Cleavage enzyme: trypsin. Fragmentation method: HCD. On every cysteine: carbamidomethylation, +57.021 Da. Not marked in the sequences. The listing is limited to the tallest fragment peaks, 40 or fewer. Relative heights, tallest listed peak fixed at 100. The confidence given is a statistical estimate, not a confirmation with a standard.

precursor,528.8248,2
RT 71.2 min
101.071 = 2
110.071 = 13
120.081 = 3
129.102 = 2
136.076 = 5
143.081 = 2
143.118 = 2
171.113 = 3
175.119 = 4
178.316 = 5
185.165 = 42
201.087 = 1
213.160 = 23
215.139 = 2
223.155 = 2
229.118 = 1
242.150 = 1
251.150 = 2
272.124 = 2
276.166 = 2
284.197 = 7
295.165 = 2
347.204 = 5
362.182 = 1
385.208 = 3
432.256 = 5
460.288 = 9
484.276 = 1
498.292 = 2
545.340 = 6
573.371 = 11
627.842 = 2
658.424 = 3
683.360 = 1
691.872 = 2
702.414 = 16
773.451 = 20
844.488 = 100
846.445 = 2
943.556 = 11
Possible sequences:
- IVAAELLATR - 99%
Modified residues: none
Molecular formula: C47H85N13O14
Precursor error: +1.1 ppm
Matched intensity: 81%
Bonds covered: 9 of 9
Peak identities:
- y1+, 175.119
- y2+, 276.166
- y3+, 347.204
- y4+, 460.288
- y5+, 573.371
- y6+, 702.414
- y7+, 773.451
- y8+, 844.488
- y9+, 943.556
- b2+, 213.160
- b3+, 284.197
- b5+, 484.276
- a2+, 185.165
- internal AA, 143.081
- internal VA-CO, 143.118
- internal VA, 171.113
- internal AE, 201.087
- internal VAA, 242.150
- internal AAE, 272.124
- internal AAEL, 385.208